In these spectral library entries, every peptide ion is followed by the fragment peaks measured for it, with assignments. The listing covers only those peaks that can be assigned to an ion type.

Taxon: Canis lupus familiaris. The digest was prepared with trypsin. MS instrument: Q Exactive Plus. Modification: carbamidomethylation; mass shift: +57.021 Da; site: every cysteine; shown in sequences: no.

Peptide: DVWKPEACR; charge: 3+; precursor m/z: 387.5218
187.108 / 100 = a2
632.282 / 98 = y5
159.092 / 37 = W immonium
175.119 / 27 = y1
133.043 / 21 = C(cam) immonium
406.186 / 15 = y3
84.081 / 15 = K-17 immonium
760.380 / 7 = y6
88.040 / 7 = a1
535.228 / 6 = y4
215.102 / 5 = b2
315.181 / 4 = internal-WK
318.123 / 4 = y2-17
227.103 / 4 = internal-PE
Certainty: 99%

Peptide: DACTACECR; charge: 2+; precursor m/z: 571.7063
133.043 / 100 = C(cam) immonium
159.076 / 63 = a2
175.119 / 54 = y1
695.258 / 52 = y5
796.307 / 47 = y6
624.223 / 43 = y4
187.071 / 36 = b2
335.149 / 29 = y2
956.336 / 16 = y7
347.102 / 14 = b3
464.195 / 13 = y3
Certainty: 99%